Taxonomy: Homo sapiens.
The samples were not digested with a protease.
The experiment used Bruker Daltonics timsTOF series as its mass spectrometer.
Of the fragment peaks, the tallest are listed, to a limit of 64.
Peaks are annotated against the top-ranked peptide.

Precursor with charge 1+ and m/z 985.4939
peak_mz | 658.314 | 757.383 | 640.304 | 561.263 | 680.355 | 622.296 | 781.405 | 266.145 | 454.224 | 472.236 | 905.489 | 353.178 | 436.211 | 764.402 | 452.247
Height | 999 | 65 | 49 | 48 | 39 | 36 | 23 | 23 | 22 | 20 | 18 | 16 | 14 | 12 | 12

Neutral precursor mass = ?
984.487 Da; that is (m/z − 1.00728) times 1.

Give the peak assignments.
561.263 y5 | 658.314 y6 +P | 757.383 y7 +V | 680.355 b7 | 781.405 b8 +T | 640.304 y6-H2O | 266.145 PPA internal | 353.178 PPAS internal | 454.224 PPAST internal

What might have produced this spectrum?
DIVPPASTW (99%)

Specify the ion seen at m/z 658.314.
The ion y6 gives the peak at m/z 658.314; it corresponds to the last 6 residues (PPASTW), charge 1+.

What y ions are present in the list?
y5, y6 and y7.

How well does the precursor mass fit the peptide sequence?
The m/z calculates to 985.4989, so the error is -5.1 ppm.

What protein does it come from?
Elongation factor 1-gamma (EEF1G, P26641), residues 105 to 113.